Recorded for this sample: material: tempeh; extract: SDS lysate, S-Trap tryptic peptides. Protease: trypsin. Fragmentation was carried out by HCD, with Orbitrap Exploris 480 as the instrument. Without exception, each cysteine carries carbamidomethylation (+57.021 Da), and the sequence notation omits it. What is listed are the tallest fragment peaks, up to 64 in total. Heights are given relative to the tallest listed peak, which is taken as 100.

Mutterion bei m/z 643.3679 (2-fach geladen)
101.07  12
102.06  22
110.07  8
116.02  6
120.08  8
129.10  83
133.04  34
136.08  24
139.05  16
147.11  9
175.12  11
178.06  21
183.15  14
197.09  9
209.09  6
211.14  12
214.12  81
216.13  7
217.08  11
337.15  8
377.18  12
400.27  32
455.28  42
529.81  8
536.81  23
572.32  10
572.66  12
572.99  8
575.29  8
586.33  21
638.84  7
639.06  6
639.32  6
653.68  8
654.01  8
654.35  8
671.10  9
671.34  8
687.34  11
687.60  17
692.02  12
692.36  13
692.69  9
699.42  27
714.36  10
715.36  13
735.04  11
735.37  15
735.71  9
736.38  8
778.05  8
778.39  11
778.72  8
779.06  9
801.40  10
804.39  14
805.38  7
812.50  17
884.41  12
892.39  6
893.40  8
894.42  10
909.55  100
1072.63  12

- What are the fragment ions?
  909.55 [y8], 214.12 [b2], 455.28 [y8 2+], 400.27 [y3], 699.42 [y6], 136.08 [imm(Y)], 536.81 [y9 2+], 586.33 [y5], 812.50 [y7], 377.18 [b3], 1072.63 [y9], 175.12 [y1], 197.09 [b2-NH3]

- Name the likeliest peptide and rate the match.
  VNYPIIADPKR
Estimated confidence: 99%

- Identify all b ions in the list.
  b2 and b3.

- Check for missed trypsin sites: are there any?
  The sequence shows 1: after K10.

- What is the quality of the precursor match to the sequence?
  Calculated m/z: 643.3668; error: +1.7 ppm.